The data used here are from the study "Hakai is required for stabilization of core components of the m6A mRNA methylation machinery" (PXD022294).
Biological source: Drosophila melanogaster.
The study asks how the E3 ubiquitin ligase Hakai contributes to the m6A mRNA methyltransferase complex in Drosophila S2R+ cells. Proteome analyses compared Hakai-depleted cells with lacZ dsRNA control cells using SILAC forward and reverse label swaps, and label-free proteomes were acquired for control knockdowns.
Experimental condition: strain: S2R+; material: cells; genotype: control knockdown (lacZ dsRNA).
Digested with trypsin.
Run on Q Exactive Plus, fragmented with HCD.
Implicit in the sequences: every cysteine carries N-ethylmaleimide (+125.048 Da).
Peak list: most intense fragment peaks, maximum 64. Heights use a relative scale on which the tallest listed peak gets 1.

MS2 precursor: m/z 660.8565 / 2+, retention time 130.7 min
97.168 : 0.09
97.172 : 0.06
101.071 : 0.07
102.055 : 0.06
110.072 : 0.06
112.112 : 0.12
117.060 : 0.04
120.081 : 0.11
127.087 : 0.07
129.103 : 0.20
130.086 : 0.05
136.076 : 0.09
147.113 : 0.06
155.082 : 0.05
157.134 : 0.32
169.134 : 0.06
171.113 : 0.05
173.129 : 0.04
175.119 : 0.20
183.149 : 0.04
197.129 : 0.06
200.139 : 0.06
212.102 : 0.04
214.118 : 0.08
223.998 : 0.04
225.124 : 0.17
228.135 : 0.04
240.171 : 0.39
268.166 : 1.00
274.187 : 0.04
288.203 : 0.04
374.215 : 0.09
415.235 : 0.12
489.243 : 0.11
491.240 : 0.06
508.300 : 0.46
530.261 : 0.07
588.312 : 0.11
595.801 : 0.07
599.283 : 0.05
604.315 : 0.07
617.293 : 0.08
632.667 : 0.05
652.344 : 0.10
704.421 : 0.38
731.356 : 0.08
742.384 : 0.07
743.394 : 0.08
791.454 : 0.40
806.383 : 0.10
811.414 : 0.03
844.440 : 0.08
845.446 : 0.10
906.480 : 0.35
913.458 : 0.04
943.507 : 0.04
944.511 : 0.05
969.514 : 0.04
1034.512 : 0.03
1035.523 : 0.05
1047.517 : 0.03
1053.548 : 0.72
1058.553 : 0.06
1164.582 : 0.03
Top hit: [Delta:H(2)C(2)]-LQFDSPVPHVR
Conf.: 80%
Neutral mass: 1319.698 Da
Annotated peaks: Imm-Q (101.07), Imm-H (110.07), a1+ (112.11), Imm-F (120.08), int PV-CO (169.13), y1+ (175.12), int PV (197.13), a2+ (240.17), b2+ (268.17), y2+ (274.19), b3+ (415.24), y4+ (508.30), b4+ (530.26), b5-H2O+ (599.28), b5+ (617.29), p-NH3++ (652.34), y6+ (704.42), y7+ (791.45), y8+ (906.48), b9+ (1047.52), y9+ (1053.55), y10-NH3+ (1164.58)